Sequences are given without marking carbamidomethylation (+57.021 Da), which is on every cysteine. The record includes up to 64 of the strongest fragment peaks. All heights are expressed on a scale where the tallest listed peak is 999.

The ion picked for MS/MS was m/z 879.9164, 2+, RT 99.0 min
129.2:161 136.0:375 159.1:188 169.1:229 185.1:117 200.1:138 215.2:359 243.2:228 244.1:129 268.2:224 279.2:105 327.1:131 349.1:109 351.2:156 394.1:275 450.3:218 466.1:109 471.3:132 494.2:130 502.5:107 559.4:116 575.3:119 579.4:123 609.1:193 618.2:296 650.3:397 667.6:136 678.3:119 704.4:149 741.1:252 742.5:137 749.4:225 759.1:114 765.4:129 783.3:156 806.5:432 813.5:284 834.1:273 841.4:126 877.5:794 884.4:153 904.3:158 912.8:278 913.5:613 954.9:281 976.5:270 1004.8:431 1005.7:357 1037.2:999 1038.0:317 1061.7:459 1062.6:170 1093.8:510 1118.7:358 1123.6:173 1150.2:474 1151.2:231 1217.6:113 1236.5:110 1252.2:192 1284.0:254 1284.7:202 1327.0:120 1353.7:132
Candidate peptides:
* ELYDDFVAGVAEVM(+15.99)GK, 0.99
Modified residues: oxidation on M14
Formula: C78H119N17O27S
Theoretical neutral mass: 1757.8182 Da
Intensity explained: 30%
Bond coverage: 11 of 15
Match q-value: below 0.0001
Observed mass: 1757.818 Da
Peak identities:
y3: 351.2
y4: 450.3
y5: 579.4
y6: 650.3
y7: 749.4
y8: 806.5
y9: 877.5
y10: 976.5
y11: 1123.6
y13: 1353.7
y14^2+: 759.1
b2: 243.2
b6: 783.3
y1-H2O: 129.2
b5-H2O: 618.2
b6-H2O: 765.4
a2: 215.2
Imm-Y: 136.0

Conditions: Organism(s): Mycolicibacterium smegmatis. Sample conditions: material: whole cells; medium: Middlebrook 7H9; time: mid-exponential phase (OD600 0.8); genotype: nagA deletion mutant. The proteins underwent trypsin digestion. The mass spectrometer used for acquisition was Orbitrap Fusion. Fragment masses are of low resolution, good to about 0.5 m/z.